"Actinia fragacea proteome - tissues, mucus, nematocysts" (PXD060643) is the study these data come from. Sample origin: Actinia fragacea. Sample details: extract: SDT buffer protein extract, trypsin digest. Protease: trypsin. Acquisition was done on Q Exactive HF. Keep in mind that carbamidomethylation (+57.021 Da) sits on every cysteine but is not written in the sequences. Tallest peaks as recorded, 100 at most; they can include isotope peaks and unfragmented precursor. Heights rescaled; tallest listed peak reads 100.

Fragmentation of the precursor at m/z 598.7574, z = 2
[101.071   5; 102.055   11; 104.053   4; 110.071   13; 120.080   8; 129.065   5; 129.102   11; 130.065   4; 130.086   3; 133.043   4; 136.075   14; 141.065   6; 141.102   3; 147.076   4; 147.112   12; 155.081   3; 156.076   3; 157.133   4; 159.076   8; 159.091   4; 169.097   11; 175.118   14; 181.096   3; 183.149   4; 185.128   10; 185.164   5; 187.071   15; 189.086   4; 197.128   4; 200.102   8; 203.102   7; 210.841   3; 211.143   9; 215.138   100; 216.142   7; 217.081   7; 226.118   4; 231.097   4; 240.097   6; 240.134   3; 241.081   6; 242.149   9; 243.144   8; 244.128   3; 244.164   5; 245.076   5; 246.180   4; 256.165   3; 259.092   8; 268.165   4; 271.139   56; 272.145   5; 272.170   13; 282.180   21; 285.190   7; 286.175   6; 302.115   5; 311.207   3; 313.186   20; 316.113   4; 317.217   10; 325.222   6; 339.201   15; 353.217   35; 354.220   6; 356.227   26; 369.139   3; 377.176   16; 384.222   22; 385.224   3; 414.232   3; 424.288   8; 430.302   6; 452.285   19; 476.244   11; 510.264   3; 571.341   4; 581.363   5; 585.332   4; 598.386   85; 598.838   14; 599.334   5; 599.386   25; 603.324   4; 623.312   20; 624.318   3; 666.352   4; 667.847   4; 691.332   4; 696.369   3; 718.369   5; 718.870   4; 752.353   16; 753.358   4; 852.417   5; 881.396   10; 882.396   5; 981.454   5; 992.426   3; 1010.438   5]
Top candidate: ADEEEFVSDR
Probability: 0.99
Close rivals: nothing close
Modified residues: none | Matched intensity: 16% | Backbone bonds with an ion: 7 of 9 | Source protein: Clathrin light chain (LOC116291956, A0A6P8HQW3) | Precursor neutral mass: 1195.500 Da
Ion assignments: 102.055 -> immonium E, 120.080 -> immonium F, 159.076 -> a2, 175.118 -> y1, 187.071 -> b2, 316.113 -> b3, 377.176 -> y3, 476.244 -> y4, 623.312 -> y5, 624.318 -> y5 M+1, 752.353 -> y6, 753.358 -> y6 M+1, 881.396 -> y7, 882.396 -> y7 M+1, 992.426 -> y8-H2O, 1010.438 -> y8